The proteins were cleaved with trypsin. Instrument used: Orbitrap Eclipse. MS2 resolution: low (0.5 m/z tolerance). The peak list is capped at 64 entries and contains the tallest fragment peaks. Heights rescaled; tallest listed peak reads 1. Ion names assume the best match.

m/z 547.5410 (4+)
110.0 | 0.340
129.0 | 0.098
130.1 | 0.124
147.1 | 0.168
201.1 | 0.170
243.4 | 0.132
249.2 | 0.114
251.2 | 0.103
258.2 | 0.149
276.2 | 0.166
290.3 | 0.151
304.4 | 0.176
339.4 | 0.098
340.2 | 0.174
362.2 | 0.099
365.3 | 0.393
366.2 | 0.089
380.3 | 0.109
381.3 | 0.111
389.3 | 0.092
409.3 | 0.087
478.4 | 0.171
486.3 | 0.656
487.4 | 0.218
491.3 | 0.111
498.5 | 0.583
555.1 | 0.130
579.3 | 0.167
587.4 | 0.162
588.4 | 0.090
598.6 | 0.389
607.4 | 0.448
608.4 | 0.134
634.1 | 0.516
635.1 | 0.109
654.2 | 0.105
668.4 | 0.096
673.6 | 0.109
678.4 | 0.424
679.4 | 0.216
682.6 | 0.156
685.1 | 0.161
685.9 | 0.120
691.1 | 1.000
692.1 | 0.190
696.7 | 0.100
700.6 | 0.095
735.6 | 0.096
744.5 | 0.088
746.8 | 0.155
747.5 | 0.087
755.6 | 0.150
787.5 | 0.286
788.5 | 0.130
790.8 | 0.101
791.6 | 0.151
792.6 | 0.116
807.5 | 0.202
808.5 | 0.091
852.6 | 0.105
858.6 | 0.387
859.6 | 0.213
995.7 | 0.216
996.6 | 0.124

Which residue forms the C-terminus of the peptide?
It is lysine (K).

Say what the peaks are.
- y13++, 691.1
- y4, 486.3
- y9++, 498.5
- y12++, 634.1
- b5, 607.4
- b6, 678.4
- b3, 365.3
- y11++, 598.6
- y8, 858.6
- immonium H, 110.0
- y7, 787.5
- y4 13C, 487.4
- b6 13C, 679.4
- y9, 995.7
- y8 13C, 859.6
- b7, 807.5
- b5++, 304.4
- b4, 478.4
- y1, 147.1
- a5, 579.3
- y2, 276.2
- y5, 587.4
- y14++, 755.6
- y2-H2O, 258.2
- b5 13C, 608.4
- y10++, 555.1
- y7 13C, 788.5
- y9 13C, 996.6
- y6, 700.6
- y3, 389.3
- b7 13C, 808.5
- b3 13C, 366.2
- b14++, 744.5

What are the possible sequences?
VQHLEAENASLHASLTPLEK
Assignment confidence: very high